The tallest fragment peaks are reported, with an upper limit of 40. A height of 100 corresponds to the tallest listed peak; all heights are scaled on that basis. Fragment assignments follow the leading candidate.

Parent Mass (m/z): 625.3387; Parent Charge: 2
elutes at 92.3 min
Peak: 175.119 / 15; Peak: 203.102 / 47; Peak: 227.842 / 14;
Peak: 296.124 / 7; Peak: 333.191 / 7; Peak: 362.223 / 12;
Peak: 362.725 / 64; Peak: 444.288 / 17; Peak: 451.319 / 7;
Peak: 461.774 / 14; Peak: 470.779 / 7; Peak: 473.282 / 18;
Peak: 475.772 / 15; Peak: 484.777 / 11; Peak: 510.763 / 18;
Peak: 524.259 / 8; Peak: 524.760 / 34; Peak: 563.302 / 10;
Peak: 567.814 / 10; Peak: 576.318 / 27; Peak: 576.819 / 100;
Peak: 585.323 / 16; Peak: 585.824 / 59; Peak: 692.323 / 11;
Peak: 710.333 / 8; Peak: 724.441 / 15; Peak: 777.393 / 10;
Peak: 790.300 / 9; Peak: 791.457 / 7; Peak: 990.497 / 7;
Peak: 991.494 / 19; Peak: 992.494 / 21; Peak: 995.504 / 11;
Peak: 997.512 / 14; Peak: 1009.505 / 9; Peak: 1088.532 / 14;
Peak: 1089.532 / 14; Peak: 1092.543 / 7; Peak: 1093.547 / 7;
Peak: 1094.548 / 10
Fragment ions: 175.12 is y1, 473.28 is y4, 563.30 is b2, 777.39 is b4
Ranking:
- (+304.21)-EEVDQVAR (90%)
Mods: a TMTpro tag on the N-terminus | Precursor mass error: -0.5 ppm | Matched intensity: 7% | Residues whose order the peaks leave open: E1-E2, V3-D4, Q5-A7

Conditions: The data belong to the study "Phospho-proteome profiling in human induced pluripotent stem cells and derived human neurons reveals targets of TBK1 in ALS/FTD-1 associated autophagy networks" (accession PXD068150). Sample: Homo sapiens. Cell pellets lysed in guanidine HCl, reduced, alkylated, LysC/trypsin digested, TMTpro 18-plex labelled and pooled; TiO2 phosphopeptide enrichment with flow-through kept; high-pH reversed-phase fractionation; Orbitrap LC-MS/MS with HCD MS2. Conditions of this sample: method: TMTpro 18-plex, Orbitrap HCD MS2. Protein digestion was performed with trypsin. Fragment ions were generated by HCD.